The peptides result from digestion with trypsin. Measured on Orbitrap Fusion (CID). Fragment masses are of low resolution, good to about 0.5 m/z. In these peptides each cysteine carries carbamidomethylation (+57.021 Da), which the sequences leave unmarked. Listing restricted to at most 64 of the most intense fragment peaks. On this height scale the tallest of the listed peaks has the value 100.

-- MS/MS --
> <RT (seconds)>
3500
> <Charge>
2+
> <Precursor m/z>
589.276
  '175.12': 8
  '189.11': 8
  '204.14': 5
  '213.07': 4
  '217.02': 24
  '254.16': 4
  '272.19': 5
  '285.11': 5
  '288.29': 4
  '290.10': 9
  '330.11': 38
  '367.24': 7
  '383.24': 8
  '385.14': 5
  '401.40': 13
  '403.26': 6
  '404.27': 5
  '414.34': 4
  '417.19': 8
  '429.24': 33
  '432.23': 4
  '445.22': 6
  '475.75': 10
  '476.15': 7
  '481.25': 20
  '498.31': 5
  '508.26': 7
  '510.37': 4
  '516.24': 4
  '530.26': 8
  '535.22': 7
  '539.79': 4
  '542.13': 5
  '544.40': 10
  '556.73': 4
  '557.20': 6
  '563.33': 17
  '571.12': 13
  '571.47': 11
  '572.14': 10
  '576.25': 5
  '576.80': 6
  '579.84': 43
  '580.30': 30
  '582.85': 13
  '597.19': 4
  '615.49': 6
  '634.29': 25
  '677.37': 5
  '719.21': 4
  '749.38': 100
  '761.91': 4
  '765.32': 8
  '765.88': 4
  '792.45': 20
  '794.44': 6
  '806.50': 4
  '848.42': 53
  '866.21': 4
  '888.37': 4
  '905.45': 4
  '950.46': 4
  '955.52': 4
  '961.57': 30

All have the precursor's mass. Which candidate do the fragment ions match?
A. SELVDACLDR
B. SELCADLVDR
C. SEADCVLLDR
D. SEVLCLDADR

Choose A, SELVDACLDR. The matched b and y ions number 15 for A, 8 for B, 11 for C and 9 for D.

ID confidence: firm, 99%
Matched peaks:
mz,ion
175.12,y1
290.10,y2
403.26,y3
563.33,y4
634.29,y5
749.38,y6
848.42,y7
961.57,y8
481.25,y8(2+)
217.02,b2
330.11,b3
429.24,b4
544.40,b5
615.49,b6
888.37,b8
272.19,y2-18
385.14,y3-18
597.19,b6-18
189.11,a2
401.40,a4
579.84,precursor-18(2+)